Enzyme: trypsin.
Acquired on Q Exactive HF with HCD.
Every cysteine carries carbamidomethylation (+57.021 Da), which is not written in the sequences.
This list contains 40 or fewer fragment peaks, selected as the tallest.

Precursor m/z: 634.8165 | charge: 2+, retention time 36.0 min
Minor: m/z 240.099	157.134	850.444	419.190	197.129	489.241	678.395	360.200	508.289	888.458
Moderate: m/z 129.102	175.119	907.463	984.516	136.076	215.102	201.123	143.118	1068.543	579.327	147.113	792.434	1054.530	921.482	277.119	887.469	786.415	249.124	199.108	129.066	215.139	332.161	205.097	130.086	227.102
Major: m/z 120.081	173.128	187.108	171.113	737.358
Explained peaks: y1+ +R 175.119; y3+ +QG 360.200; y4+ +E 489.241; y6+ +TF 737.358; y7+ +I 850.444; y8+ +G 907.463; y9+ +F 1054.530; b2+ +DV 215.102; b4+ +FG 419.190; a2+ 187.108; int GI-CO 143.118; int GI 171.113; int IT-H2O 197.129; int FG 205.097; int IT 215.139; int TF 249.124; int FE 277.119; imm(F) 120.081
First choice: DVFGITFEQGR (confidence 0.99)
Mods: none; Elemental formula: C57H85N15O18; Calculated monoisotopic mass: 1267.6197 Da; Precursor mass error: -1.0 ppm; Backbone bonds with an ion: 7 of 10; Neutral mass: 1267.618 Da
Probable second peptide in the scan: SIFENVAYGLR, 2+, precursor 634.83. Ions: b2+ 201.123; y4+ 508.289; y5+ 579.327; y6+ 678.395; y7+ 792.434; y8+ 921.482; y9+ 1068.543